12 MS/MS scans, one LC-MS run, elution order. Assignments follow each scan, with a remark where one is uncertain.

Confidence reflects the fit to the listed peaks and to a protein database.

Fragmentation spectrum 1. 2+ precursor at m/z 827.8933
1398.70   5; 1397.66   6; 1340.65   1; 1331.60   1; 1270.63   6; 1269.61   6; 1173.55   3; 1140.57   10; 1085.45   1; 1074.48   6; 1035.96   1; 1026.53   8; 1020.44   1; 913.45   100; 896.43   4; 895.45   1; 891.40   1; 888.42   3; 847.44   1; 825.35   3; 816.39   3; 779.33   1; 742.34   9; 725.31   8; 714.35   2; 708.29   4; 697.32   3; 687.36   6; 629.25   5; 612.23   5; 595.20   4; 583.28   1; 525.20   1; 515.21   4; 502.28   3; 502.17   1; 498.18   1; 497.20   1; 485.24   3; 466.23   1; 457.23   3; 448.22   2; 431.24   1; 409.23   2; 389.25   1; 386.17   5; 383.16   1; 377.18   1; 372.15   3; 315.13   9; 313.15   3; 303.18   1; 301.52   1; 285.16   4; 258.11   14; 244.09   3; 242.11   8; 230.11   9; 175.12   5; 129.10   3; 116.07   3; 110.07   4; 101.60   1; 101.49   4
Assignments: 175.12 -> y_1, 230.11 -> a_2, 244.09 -> internal EN, 258.11 -> b_2, 303.18 -> y_2, 315.13 -> b_3, 372.15 -> internal GAEN, 386.17 -> b_4, 431.24 -> y_3, 448.22 -> y_8-H2O 2+, 457.23 -> y_8 2+, 485.24 -> y_4-NH3, 497.20 -> b_5-H2O, 498.18 -> b_5-NH3, 502.28 -> y_4, 515.21 -> b_5, 612.23 -> b_6-NH3, 629.25 -> b_6, 687.36 -> y_6, 725.31 -> b_7-NH3, 742.34 -> b_7, 816.39 -> y_7, 895.45 -> y_8-H2O, 896.43 -> y_8-NH3, 913.45 -> y_8, 1026.53 -> y_9, 1140.57 -> y_10, 1269.61 -> y_11, 1340.65 -> y_12, 1397.66 -> y_13
Candidates:
1. NE(me)GAENIPEGQAQQR - 90%
Protein's organism: Gallus gallus

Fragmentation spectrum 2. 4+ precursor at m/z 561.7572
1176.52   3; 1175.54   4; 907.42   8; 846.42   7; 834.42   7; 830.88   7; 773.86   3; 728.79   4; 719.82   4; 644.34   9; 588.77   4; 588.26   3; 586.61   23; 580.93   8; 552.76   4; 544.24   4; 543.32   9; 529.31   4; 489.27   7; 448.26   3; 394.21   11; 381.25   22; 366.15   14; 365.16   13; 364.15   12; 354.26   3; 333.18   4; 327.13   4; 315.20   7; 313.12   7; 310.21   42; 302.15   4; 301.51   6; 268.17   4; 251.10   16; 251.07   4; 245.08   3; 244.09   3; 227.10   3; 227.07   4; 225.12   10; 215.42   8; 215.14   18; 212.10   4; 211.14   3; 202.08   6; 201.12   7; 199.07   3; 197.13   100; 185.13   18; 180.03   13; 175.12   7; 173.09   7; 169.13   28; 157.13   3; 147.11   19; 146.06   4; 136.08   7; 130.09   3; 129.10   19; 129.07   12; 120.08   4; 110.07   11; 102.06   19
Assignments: 102.06 -> a_1, 129.10 -> y_1-H2O, 130.09 -> y_1-NH3, 147.11 -> y_1, 215.14 -> a_2, 225.12 -> b_2-H2O, 327.13 -> internal DPN, 529.31 -> y_4, 586.61 -> y_14 3+, 588.26 -> y_9 2+, 588.77 -> y_9 2+ 13C, 644.34 -> y_5, 773.86 -> y_12 2+, 830.88 -> y_13 2+, 834.42 -> y_6, 1175.54 -> y_9
Candidates:
1. EIEDPNDQKPEDW(kyn)DERPK - 40%
2. something else - 60%

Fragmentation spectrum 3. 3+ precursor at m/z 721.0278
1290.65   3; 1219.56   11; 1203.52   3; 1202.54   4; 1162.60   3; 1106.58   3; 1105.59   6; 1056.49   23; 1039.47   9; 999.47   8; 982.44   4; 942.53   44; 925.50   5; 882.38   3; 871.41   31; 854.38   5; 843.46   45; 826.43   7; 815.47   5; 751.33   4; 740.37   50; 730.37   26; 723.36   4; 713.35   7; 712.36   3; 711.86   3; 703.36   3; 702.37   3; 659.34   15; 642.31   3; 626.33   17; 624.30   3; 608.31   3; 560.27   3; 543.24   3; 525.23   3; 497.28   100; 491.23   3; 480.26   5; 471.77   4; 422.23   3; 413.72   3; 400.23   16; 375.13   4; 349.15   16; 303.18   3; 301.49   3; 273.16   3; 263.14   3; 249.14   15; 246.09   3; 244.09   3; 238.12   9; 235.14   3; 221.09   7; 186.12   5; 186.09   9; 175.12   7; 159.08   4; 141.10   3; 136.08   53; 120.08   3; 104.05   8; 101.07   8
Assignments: 101.07 -> imm. Q, 104.05 -> imm. M, 136.08 -> imm. Y, 175.12 -> y_1, 186.09 -> internal GQ, 221.09 -> internal YG, 235.14 -> internal VY-CO, 244.09 -> b_2, 246.09 -> internal MN, 249.14 -> y_5 2+, 263.14 -> internal VY, 303.18 -> y_3, 349.15 -> internal YGQ, 375.13 -> internal MNE, 400.23 -> y_4, 413.72 -> b_8-NH3 2+, 422.23 -> b_8 2+, 471.77 -> b_9 2+, 480.26 -> y_5-NH3, 491.23 -> y_9-H2O 2+, 497.28 -> y_5, 543.24 -> b_5-NH3, 560.27 -> b_5, 608.31 -> y_6-H2O, 626.33 -> y_6, 642.31 -> b_6-NH3, 659.34 -> b_6, 712.36 -> b_7-H2O, 713.35 -> b_7-NH3, 730.37 -> b_7, 740.37 -> y_7, 815.47 -> a_8, 826.43 -> b_8-NH3, 843.46 -> b_8, 854.38 -> y_8-NH3, 871.41 -> y_8, 925.50 -> b_9-NH3, 942.53 -> b_9, 982.44 -> y_9-NH3, 999.47 -> y_9, 1039.47 -> y_10-NH3, 1056.49 -> y_10, 1105.59 -> b_10, 1162.60 -> b_11, 1219.56 -> y_11
Candidates:
1. (cam)-DATSKVALVYGQMNEPPGAR - 50%
2. DATSK(cam)VALVYGQMNEPPGAR - 10%
3. D(cam)ATSKVALVYGQMNEPPGAR - 10%
4. something else - 30%
Localization is not certain.

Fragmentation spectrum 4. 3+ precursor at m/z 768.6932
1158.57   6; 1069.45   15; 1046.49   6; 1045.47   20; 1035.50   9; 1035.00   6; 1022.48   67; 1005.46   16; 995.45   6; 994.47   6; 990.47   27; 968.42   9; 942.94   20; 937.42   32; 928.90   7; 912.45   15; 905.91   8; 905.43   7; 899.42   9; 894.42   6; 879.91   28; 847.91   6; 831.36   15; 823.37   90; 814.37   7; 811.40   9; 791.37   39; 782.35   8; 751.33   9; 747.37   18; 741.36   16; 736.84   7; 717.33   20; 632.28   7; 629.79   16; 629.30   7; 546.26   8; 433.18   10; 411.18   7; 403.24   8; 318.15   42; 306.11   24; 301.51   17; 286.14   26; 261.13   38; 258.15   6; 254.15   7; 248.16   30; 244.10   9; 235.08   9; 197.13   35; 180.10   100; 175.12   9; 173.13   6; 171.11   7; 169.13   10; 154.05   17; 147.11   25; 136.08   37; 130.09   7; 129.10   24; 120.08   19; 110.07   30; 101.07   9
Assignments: 110.07 -> imm. H, 129.10 -> y_1-H2O, 130.09 -> y_1-NH3, 136.08 -> imm. Y, 147.11 -> y_1, 171.11 -> internal GL, 197.13 -> b_2-CH4SO, 254.15 -> b_3-CH4SO, 261.13 -> b_2, 286.14 -> internal GLD, 318.15 -> b_3, 546.26 -> b_5, 717.33 -> y_13 2+, 814.37 -> y_15-H2O 2+, 823.37 -> y_15 2+, 831.36 -> y_7, 879.91 -> y_16 2+, 937.42 -> y_17 2+, 968.42 -> y_8, 1022.48 -> y_19 2+
Candidates:
1. IM(ox)GLDLPDGGHLTHGYM(diox)SDVK - 85%
2. something else - 15%

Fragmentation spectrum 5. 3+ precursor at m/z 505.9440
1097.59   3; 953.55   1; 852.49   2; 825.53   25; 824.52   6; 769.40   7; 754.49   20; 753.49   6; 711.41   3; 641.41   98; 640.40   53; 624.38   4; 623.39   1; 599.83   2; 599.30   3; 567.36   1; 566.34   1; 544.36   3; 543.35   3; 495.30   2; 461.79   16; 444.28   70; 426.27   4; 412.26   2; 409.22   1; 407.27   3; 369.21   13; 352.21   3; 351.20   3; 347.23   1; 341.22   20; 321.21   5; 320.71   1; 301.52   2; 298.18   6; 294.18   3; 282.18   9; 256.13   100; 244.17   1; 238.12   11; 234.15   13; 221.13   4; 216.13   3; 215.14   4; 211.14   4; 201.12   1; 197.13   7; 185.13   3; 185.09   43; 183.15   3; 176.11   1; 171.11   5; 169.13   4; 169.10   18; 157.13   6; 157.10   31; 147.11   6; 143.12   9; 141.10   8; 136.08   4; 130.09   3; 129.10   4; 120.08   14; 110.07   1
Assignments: 110.07 -> imm. H, 120.08 -> imm. F, 129.10 -> y_1-H2O, 130.09 -> y_1-NH3, 143.12 -> a_2, 147.11 -> y_1, 171.11 -> b_2, 567.36 -> y_4, 599.83 -> y_11 2+, 624.38 -> y_5, 852.49 -> y_7, 953.55 -> y_8, 1097.59 -> y_10
Candidates:
1. VAFTGSTEVGH(cam)LIK - 35%
2. LVAQMRNC(cam)VPISK - 30%
3. something else - 35%
The evidence is split between these peptides.

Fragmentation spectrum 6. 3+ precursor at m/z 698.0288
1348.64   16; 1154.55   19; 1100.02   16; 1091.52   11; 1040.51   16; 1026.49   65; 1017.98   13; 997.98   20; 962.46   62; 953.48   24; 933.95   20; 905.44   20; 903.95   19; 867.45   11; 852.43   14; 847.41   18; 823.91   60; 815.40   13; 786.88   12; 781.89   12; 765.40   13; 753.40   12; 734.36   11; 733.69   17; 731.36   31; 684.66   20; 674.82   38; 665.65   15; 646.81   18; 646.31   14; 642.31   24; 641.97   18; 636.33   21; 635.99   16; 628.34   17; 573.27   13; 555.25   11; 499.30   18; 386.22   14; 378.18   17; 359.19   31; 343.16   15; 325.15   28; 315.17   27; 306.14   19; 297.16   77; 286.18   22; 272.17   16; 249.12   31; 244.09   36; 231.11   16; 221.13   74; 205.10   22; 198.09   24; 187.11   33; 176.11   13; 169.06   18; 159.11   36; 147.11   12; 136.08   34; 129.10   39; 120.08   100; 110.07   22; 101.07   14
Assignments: 110.07 -> imm. H, 129.10 -> y_1-H2O, 147.11 -> y_1, 159.11 -> a_2, 187.11 -> b_2, 286.18 -> b_3, 359.19 -> y_3, 635.99 -> y_17 3+, 636.33 -> y_17 3+ 13C, 753.40 -> b_14 2+, 781.89 -> y_14 2+, 847.41 -> y_15 2+, 867.45 -> b_16 2+, 903.95 -> y_16 2+, 953.48 -> y_17 2+
Candidates:
1. SVVLMSH(cam)LGRPDGVPMPDK - 30%
2. something else - 70%

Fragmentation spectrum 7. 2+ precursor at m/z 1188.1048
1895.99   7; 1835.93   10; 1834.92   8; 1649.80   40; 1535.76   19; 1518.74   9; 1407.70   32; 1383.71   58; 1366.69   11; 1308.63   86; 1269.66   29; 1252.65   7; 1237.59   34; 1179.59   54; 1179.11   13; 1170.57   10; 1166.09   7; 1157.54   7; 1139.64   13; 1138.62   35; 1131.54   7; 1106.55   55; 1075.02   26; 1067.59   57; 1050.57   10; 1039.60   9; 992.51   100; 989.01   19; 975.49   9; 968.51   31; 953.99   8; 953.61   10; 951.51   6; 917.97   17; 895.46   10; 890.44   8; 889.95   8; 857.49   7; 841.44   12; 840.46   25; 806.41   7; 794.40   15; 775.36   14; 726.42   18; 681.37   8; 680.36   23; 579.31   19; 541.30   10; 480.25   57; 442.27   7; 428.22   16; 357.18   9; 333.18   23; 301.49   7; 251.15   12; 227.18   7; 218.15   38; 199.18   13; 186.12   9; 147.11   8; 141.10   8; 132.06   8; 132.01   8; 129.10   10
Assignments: 129.10 -> y_1-H2O, 147.11 -> y_1, 199.18 -> a_2, 218.15 -> y_2, 227.18 -> b_2, 333.18 -> y_3, 357.18 -> internal IGDA, 480.25 -> y_4, 541.30 -> b_6, 579.31 -> y_5, 680.36 -> y_6, 726.42 -> b_7, 794.40 -> y_7, 840.46 -> b_8, 889.95 -> b_17-H2O 2+, 890.44 -> b_17-NH3 2+, 895.46 -> y_8, 917.97 -> y_16 2+, 968.51 -> b_9, 989.01 -> y_18 2+, 992.51 -> y_9, 1039.60 -> a_10, 1050.57 -> b_10-NH3, 1067.59 -> b_10, 1075.02 -> y_20 2+, 1106.55 -> y_10, 1138.62 -> b_11, 1179.11 -> prec-H2O 2+, 1179.59 -> prec-NH3 2+, 1237.59 -> y_11, 1252.65 -> b_12-NH3, 1269.66 -> b_12, 1308.63 -> y_12, 1366.69 -> b_13-NH3, 1383.71 -> b_13, 1407.70 -> y_13, 1518.74 -> y_14-NH3, 1535.76 -> y_14, 1649.80 -> y_15, 1834.92 -> y_16, 1835.93 -> y_16 13C, 1895.99 -> b_18
Candidates:
1. LIGDAAK(cam)NQVAMNPTNTVFDAK - 90%

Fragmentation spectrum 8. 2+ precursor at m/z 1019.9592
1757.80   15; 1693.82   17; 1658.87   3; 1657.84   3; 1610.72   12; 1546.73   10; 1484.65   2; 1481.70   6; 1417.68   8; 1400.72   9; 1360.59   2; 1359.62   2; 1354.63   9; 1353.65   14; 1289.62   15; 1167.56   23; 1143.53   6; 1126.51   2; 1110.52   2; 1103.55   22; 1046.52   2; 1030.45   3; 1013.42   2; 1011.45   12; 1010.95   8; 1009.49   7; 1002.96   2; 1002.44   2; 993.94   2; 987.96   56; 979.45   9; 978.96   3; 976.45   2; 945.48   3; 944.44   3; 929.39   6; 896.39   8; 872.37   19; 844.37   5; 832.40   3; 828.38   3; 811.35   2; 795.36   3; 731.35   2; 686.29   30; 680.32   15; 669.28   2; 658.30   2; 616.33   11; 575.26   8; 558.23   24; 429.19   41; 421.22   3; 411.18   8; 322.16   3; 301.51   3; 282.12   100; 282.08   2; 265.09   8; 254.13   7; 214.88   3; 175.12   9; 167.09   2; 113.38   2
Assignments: 175.12 -> y_1, 254.13 -> a_2, 282.12 -> b_2, 322.16 -> y_2, 411.18 -> b_3-H2O, 421.22 -> y_3, 429.19 -> b_3, 558.23 -> b_4, 616.33 -> y_5-CH4SO, 658.30 -> a_5, 680.32 -> y_5, 686.29 -> b_5, 731.35 -> y_6-CH4SO, 795.36 -> y_6, 832.40 -> y_7-CH4SO, 872.37 -> b_6, 896.39 -> y_7, 929.39 -> b_7, 944.44 -> y_15-CH4SO 2+, 976.45 -> y_15 2+, 987.96 -> prec-CH4SO 2+, 1009.49 -> y_8, 1010.95 -> prec-H2O 2+, 1011.45 -> prec-NH3 2+, 1013.42 -> b_8-NH3, 1030.45 -> b_8, 1103.55 -> y_10-CH4SO, 1110.52 -> y_9, 1126.51 -> b_9-NH3, 1143.53 -> b_9, 1167.56 -> y_10, 1353.65 -> y_11, 1359.62 -> b_11, 1481.70 -> y_12, 1546.73 -> y_13-CH4SO, 1610.72 -> y_13, 1693.82 -> y_14-CH4SO, 1757.80 -> y_14
Candidates:
1. SH(cam)FEQWGTLTDC(cam)VVM(ox)R - 70%
2. (cam)-SHFEQWGTLTDC(cam)VVM(ox)R - 5%
3. something else - 25%
Localization is not certain.

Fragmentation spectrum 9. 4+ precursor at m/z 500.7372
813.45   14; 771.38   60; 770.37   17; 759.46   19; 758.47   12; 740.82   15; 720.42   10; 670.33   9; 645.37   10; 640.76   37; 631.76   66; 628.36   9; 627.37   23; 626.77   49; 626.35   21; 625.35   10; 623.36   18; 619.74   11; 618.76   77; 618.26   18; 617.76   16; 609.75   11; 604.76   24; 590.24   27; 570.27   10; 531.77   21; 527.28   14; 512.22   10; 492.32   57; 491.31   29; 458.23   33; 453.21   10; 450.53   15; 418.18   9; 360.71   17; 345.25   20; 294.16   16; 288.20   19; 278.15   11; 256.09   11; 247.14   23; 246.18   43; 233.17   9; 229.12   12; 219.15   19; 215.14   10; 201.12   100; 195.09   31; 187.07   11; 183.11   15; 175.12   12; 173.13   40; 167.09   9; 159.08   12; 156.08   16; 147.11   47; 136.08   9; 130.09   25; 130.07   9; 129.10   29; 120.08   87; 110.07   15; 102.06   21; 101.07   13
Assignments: 101.07 -> imm. Q, 102.06 -> imm. E, 110.07 -> imm. H, 120.08 -> imm. F, 129.10 -> y_1-H2O, 130.09 -> y_1-NH3, 147.11 -> y_1, 167.09 -> a_2, 173.13 -> y_3 2+, 195.09 -> b_2, 246.18 -> y_2, 294.16 -> b_3, 345.25 -> y_3, 360.71 -> y_6 2+, 492.32 -> y_4, 570.27 -> b_5, 590.24 -> b_11 2+, 623.36 -> y_5, 631.76 -> b_12-H2O 2+, 640.76 -> b_12 2+, 720.42 -> y_6
Candidates:
1. GHVFEESQVAGTPMFVVK with a calcium ion in place of two protons (+37.947 Da); the site is not settled - 90%

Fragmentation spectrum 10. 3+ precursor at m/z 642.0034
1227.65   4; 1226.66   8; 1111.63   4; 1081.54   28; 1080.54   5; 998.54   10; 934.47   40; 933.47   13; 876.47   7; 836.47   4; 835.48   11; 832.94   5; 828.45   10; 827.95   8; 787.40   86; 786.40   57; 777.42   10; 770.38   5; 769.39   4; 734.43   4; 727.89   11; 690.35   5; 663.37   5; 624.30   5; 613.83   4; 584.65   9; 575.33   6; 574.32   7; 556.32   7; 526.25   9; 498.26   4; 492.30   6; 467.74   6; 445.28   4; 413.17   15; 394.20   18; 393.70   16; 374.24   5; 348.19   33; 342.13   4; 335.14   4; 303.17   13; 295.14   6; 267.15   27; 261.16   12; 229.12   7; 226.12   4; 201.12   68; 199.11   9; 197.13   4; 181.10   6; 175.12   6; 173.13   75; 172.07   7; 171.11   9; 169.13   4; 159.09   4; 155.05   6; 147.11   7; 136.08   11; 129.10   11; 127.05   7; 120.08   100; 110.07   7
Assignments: 120.08 -> imm. F, 136.08 -> imm. Y, 155.05 -> b_2-NH3, 172.07 -> b_2, 175.12 -> y_1, 492.30 -> y_4, 556.32 -> y_9 2+, 584.65 -> y_15 3+, 613.83 -> y_10 2+, 663.37 -> y_11 2+, 727.89 -> y_12 2+, 734.43 -> y_6, 777.42 -> y_13 2+, 827.95 -> y_14 2+, 828.45 -> y_14 2+ 13C, 835.48 -> y_7, 876.47 -> y_15 2+, 998.54 -> y_8, 1111.63 -> y_9, 1226.66 -> y_10
Candidates:
1. GNPTVEVDLYTNKGLFR with an M+1 precursor - 99%

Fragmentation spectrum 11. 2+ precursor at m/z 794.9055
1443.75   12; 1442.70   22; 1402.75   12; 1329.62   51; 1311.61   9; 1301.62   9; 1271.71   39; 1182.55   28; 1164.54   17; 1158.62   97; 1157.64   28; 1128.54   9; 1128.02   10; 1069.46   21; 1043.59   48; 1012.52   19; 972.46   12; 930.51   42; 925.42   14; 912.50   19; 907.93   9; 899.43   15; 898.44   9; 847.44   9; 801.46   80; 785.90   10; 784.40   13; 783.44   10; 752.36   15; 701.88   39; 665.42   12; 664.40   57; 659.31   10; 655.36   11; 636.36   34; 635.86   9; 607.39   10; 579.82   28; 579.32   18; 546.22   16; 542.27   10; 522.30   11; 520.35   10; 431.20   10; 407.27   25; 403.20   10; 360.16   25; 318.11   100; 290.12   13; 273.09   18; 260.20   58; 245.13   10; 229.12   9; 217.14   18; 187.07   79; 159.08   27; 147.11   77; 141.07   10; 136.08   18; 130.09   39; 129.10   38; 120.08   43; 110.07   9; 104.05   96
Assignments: 104.05 -> imm. M, 110.07 -> imm. H, 120.08 -> imm. F, 129.10 -> y_1-H2O, 130.09 -> y_1-NH3, 147.11 -> y_1, 159.08 -> a_2, 187.07 -> b_2, 217.14 -> internal ML-CO, 229.12 -> internal LD, 245.13 -> internal ML, 260.20 -> y_2, 290.12 -> a_3, 318.11 -> b_3, 360.16 -> internal MLD, 403.20 -> a_4, 407.27 -> y_3, 431.20 -> b_4, 520.35 -> y_4, 522.30 -> y_9 2+, 546.22 -> b_5, 579.82 -> y_10 2+, 607.39 -> y_5, 636.36 -> y_11 2+, 659.31 -> b_6, 664.40 -> y_6, 701.88 -> y_12 2+, 785.90 -> prec-H2O 2+, 801.46 -> y_7, 912.50 -> y_8-H2O, 925.42 -> b_8, 930.51 -> y_8, 1043.59 -> y_9, 1069.46 -> b_10, 1158.62 -> y_10, 1164.54 -> b_11-H2O, 1182.55 -> b_11, 1271.71 -> y_11, 1301.62 -> a_12, 1311.61 -> b_12-H2O, 1329.62 -> b_12, 1402.75 -> y_12, 1442.70 -> b_13
Candidates:
1. GEMLDLQ(deam)HGSLFLK - 99%

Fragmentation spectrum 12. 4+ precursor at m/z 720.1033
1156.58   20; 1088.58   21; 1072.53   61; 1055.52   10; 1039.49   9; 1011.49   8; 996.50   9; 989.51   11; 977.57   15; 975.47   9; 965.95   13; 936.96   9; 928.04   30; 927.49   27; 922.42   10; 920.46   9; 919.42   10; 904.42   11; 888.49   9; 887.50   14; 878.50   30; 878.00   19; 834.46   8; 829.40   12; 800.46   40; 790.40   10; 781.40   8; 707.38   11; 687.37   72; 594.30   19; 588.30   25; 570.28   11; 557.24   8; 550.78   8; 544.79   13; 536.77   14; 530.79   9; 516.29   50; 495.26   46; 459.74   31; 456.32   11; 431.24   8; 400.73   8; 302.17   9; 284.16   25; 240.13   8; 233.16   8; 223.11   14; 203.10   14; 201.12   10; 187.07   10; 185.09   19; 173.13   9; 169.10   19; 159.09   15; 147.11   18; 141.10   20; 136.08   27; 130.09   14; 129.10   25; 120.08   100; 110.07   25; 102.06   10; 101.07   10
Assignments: 101.07 -> imm. Q, 102.06 -> imm. E, 110.07 -> imm. H, 120.08 -> imm. F, 129.10 -> y_1-H2O, 130.09 -> y_1-NH3, 136.08 -> imm. Y, 147.11 -> y_1, 400.73 -> b_7 2+, 431.24 -> y_3, 570.28 -> b_5-H2O, 588.30 -> b_5, 594.30 -> y_4, 687.37 -> b_6, 707.38 -> y_5, 800.46 -> b_7, 829.40 -> y_14 2+, 922.42 -> y_16 2+, 965.95 -> y_17 2+, 1039.49 -> y_18 2+, 1055.52 -> y_8, 1156.58 -> y_9
Candidates:
1. K(cam)TDSVVIFSGEGSDELTQGYIYFHK - 55%
2. KTD(cam)SVVIFSGEGSDELTQGYIYFHK - 10%
3. (cam)-KTDSVVIFSGEGSDELTQGYIYFHK - 5%
4. something else - 30%
Localization is not certain.

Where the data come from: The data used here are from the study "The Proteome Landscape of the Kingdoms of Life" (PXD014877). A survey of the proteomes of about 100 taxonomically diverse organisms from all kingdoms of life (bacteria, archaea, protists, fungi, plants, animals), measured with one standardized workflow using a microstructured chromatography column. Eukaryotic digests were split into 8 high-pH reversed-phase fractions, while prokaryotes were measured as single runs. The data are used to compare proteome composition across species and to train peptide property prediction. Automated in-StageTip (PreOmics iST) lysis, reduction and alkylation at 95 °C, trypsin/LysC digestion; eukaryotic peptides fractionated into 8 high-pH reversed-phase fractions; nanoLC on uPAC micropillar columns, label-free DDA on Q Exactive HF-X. Recorded for this sample: organism: Gallus gallus; fraction: high-pH fraction 7. Proteolytic enzyme: trypsin. Fragmentation was done with HCD.